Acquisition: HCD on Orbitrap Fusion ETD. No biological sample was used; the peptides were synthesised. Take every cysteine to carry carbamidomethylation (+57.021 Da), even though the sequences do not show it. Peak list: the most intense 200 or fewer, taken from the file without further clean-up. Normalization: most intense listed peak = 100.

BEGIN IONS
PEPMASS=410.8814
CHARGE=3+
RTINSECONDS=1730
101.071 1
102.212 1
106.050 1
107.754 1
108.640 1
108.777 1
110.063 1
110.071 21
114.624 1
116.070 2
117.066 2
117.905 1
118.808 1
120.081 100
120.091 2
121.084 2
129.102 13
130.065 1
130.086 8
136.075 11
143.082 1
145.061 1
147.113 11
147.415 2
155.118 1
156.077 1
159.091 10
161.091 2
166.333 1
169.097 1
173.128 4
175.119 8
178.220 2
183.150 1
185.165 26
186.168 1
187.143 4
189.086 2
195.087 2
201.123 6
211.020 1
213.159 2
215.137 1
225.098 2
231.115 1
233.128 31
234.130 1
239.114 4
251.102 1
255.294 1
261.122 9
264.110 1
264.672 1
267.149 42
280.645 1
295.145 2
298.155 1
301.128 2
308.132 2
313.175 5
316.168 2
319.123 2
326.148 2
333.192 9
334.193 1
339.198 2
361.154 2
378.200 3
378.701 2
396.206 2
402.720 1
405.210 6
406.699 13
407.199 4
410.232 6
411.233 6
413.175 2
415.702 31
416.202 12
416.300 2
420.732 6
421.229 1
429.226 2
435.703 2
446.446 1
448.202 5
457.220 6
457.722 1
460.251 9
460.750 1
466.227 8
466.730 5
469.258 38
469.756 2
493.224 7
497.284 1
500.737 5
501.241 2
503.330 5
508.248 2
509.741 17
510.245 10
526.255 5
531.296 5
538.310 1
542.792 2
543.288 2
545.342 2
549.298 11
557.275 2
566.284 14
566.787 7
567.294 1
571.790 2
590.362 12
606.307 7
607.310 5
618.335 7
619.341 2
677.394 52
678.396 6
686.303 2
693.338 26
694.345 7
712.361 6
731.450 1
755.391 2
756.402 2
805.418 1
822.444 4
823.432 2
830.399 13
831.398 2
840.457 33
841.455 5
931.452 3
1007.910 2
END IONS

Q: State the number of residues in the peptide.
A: Length: 10 residues.

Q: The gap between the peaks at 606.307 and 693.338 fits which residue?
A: The peaks are 87.031 apart, matching serine (S) with residue mass 87.032.

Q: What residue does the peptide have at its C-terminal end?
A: It is lysine (K).

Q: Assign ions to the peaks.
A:
* 110.071 = Imm-H
* 129.102 = y1-H2O
* 130.086 = y1-NH3
* 147.113 = y1
* 159.091 = Imm-W
* 185.165 = a2
* 186.168 = a2 isotope
* 213.159 = b2
* 295.145 = y4-NH3²⁺
* 308.132 = int(STH-H2O)
* 316.168 = y2-NH3
* 326.148 = int(STH)
* 333.192 = y2
* 334.193 = y2 isotope
* 361.154 = int(SLC)
* 405.210 = p-NH3³⁺
* 406.699 = y6-H2O²⁺
* 407.199 = y6-H2O²⁺ isotope
* 413.175 = int(STHS)
* 415.702 = y6²⁺
* 416.202 = y6²⁺ isotope
* 457.220 = y7-H2O²⁺
* 457.722 = y7-H2O²⁺ isotope
* 466.227 = y7²⁺
* 466.730 = y7²⁺ isotope
* 493.224 = y3
* 500.737 = y8-H2O²⁺
* 501.241 = y8-H2O²⁺ isotope
* 509.741 = y8²⁺
* 510.245 = y8²⁺ isotope
* 557.275 = y9-H2O²⁺
* 566.284 = y9²⁺
* 566.787 = y9²⁺ isotope
* 567.294 = y9²⁺ 2nd isotope
* 606.307 = y4
* 607.310 = y4 isotope
* 693.338 = y5
* 694.345 = y5 isotope
* 830.399 = y6
* 831.398 = y6 isotope
* 931.452 = y7

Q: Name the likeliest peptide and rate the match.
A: VLSTHSLCWK [99%]

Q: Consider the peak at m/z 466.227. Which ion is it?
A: The peak at m/z 466.227 is the ion y7²⁺, which here means the last 7 residues (THSLCWK), charge 2+.

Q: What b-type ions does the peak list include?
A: b2.